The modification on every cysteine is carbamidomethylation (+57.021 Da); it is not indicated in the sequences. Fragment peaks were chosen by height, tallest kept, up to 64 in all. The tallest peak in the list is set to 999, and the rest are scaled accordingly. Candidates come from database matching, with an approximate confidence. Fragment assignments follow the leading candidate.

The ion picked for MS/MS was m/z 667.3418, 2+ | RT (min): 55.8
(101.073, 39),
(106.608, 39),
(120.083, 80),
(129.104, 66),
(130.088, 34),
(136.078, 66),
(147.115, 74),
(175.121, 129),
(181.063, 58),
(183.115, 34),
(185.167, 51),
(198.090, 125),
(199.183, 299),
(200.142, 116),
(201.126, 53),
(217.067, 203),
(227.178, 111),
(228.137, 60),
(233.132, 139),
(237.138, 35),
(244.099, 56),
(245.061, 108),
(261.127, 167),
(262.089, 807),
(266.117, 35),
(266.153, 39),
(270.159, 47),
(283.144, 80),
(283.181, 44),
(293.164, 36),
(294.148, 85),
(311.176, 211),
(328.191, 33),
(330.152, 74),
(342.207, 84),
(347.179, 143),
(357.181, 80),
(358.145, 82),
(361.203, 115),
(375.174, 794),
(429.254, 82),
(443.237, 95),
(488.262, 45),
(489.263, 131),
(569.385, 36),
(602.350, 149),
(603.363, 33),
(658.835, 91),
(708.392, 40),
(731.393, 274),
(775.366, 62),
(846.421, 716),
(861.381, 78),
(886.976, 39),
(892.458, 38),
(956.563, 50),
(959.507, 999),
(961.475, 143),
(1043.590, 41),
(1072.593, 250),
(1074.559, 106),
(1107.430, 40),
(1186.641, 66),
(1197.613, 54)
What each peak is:
  175.12 y1+
  361.20 y2+
  489.26 y3+
  602.35 y4+
  731.39 y5+
  846.42 y6+
  959.51 y7+
  1072.59 y8+
  1186.64 y9+
  262.09 b2+
  375.17 b3+
  488.26 b4+
  198.09 b2-CH4SO+
  245.06 b2-NH3+
  311.18 b3-CH4SO+
  358.15 b3-NH3+
  347.18 a3+
  199.18 int(II-CO)
  200.14 int(NI-CO)
  227.18 int(II)
  228.14 int(NI)
  342.21 int(IID)
  101.07 Q immonium
Assignment: M[Oxidation]NIIDELQWR
Posterior probability: 0.99
Modified residues: oxidation on M1 | Formula: C58H92N16O18S | Error: +14.6 ppm | Intensity explained: 68% | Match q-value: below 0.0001 | Protein match: Tyrosine--tRNA ligase (tyrS, A0A2R8A3N8) | Species: Carnobacterium divergens

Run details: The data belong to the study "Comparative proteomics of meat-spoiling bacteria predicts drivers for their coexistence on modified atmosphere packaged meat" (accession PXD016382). Conditions of this sample: material: bacterial cells; medium: meat simulation medium; time: exponential growth phase. The protease here was trypsin. Measured on Q Exactive HF-X (HCD).